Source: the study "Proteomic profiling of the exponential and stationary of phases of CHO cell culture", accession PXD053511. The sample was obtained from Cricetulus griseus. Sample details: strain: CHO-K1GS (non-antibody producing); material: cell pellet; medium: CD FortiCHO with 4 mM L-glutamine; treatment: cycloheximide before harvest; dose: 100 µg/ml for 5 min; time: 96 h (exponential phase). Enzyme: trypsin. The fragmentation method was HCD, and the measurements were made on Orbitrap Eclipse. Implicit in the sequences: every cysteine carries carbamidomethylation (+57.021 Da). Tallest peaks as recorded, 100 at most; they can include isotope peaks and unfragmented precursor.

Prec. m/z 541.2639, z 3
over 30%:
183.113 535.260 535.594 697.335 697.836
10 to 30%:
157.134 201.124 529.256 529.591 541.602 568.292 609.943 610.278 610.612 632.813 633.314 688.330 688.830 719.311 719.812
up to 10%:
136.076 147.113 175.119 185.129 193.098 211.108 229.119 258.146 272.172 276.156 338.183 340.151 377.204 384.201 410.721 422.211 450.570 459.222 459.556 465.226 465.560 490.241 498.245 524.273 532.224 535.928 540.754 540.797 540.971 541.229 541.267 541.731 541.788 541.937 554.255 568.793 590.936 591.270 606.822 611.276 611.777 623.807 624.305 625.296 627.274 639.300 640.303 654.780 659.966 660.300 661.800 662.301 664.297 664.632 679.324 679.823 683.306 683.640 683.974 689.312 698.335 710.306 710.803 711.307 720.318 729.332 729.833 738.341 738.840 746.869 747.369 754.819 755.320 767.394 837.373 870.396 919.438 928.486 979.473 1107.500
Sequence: EVEERPDKDFTEK - very strong, 99%
Mods: none
Elemental formula: C69H108N18O27
Theoretical neutral mass: 1620.7631 Da
Mass error: +4.2 ppm
Bonds covered: 11 of 12
Labelled peaks:
147.113  y1
276.156  y2
377.204  y3
524.273  y4
639.300  y5
767.394  y6
384.201  y6²⁺
979.473  y8
490.241  y8²⁺
568.292  y9²⁺
632.813  y10²⁺
422.211  y10³⁺
697.335  y11²⁺
465.226  y11³⁺
746.869  y12²⁺
498.245  y12³⁺
229.119  b2
738.341  b12²⁺
258.146  y2-H2O
623.807  y10-H2O²⁺
688.330  y11-H2O²⁺
211.108  b2-H2O
340.151  b3-H2O
625.296  b5-H2O
837.373  b7-H2O
729.332  b12-H2O²⁺
201.124  a2
535.260  parent-H2O³⁺
541.267  parent³⁺
465.560  y11³⁺ M+1
535.594  parent-H2O³⁺ M+1
535.928  parent-H2O³⁺ M+2
568.793  y9²⁺ M+1
624.305  y10-H2O²⁺ M+1
633.314  y10²⁺ M+1
640.303  y5 M+1
688.830  y11-H2O²⁺ M+1
697.836  y11²⁺ M+1
698.335  y11²⁺ M+2
729.833  b12-H2O²⁺ M+1
738.840  b12²⁺ M+1
747.369  y12²⁺ M+1